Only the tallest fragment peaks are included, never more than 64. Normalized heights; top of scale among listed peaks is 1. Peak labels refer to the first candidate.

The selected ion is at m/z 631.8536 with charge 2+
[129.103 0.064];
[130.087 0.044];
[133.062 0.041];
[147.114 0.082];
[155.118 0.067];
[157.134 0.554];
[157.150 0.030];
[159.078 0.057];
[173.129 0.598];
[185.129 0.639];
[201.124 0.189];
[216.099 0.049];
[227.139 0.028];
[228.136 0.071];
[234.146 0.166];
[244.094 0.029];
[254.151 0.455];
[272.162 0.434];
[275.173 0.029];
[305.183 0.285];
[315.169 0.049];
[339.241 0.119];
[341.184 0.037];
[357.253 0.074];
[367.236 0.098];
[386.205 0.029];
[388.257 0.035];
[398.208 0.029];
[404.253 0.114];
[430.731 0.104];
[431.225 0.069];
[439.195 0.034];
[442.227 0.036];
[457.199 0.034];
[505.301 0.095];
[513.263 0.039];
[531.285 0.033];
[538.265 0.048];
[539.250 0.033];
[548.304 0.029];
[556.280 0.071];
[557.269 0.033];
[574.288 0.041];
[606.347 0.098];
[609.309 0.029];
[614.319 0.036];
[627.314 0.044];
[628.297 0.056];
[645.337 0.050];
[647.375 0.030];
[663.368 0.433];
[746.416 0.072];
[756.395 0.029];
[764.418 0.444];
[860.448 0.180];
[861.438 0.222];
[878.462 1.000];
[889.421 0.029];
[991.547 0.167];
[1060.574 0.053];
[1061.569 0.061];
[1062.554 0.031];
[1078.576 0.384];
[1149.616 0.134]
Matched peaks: y1 +K at 147.114, y2 +S at 234.146, y3 +A at 305.183, y4 +V at 404.253, y5 +T at 505.301, y6 +T at 606.347, y7 +G at 663.368, y8 +T at 764.418, y9 +N at 878.462, y10 +I at 991.547, y11 +S at 1078.576, y12 +A at 1149.616, b2 +LA at 185.129, b3 +S at 272.162, y1-18 at 129.103, y1-17 at 130.087, y9-18 at 860.448, y9-17 at 861.438, y9-18(2+) at 430.731, y9-17(2+) at 431.225, y11-18 at 1060.574, y11-17(2+) at 531.285, b3-18 at 254.151, b4-18 at 367.236, a2 at 157.134, internal-AS at 159.078, internal-SI-28 at 173.129, internal-SI at 201.124, internal-NT at 216.099, internal-IN at 228.136, internal-SIN at 315.169, internal-ASIN at 386.205, y11-18+i at 1061.569
Candidate: LASINTGTTVASK, confident, 99%
Elemental formula: C53H95N15O20
Calculated mass: 1261.6878 Da
Mass error: +3.9 ppm
Share of listed intensity explained: 85%
Cleavages seen: 12 of 12
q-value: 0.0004
Source protein: MICOS complex subunit MIC60 (MIC60, P36112)
Residues: 17-29
Organism: Saccharomyces cerevisiae
Precursor neutral mass: 1261.693 Da
Peptide ends: one end was not made by the enzyme
Residues the ladder does not order: none

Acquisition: Sample: Saccharomyces cerevisiae. Experimental condition: material: mitochondria; genotype: wild type; method: Orbitrap Exploris 480, DDA positive mode. The digestion used trypsin. Precursor fragmentation: HCD.